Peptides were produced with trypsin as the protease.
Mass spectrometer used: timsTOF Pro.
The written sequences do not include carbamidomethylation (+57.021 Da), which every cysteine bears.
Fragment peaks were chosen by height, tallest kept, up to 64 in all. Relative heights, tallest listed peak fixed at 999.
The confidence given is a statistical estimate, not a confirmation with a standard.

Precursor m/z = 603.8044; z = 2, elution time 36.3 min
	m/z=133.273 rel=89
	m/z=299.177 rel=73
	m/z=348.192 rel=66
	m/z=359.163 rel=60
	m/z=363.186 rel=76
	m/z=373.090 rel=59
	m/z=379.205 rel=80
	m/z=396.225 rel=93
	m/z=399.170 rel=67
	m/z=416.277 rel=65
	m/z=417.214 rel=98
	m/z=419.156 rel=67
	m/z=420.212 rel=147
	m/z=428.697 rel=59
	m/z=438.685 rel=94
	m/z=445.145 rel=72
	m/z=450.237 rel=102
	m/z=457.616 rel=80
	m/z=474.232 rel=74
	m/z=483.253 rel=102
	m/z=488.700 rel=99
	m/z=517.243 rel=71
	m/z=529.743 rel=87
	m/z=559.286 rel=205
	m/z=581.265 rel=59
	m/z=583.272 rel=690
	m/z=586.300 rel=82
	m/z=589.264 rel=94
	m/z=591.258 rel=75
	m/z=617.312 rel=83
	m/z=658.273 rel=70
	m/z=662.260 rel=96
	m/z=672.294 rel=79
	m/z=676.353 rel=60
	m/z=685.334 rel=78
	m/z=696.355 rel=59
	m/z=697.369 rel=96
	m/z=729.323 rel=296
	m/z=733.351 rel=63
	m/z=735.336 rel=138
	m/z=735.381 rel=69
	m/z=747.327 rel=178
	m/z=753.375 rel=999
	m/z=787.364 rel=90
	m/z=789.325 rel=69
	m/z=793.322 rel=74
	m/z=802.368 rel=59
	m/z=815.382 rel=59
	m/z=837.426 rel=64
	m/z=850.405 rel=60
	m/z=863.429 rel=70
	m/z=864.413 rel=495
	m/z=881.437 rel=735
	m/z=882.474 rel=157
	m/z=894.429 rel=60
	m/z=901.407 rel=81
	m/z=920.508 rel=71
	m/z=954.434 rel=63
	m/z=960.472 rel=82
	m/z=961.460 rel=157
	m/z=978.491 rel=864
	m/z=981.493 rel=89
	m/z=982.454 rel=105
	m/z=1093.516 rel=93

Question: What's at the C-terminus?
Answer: Lysine [K].

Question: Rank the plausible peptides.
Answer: LDPQGLYGSEK (0.99)

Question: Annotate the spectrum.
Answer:
363.186,y3
396.225,int. PQGL
420.212,y4
559.286,int. PQGLY
583.272,y5
696.355,y6
753.375,y7
863.429,y8-H2O
864.413,y8-NH3
881.437,y8
960.472,y9-H2O
961.460,y9-NH3
978.491,y9
1093.516,y10

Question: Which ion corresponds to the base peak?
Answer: m/z 753.375 is y7: the last 7 residues (GLYGSEK), charge 1+.

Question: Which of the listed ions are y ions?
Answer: y3, y4, y5, y6, y7, y8, y9 and y10.

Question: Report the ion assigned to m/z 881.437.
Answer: The peak at m/z 881.437 is the ion y8, which here means the last 8 residues (QGLYGSEK), charge 1+.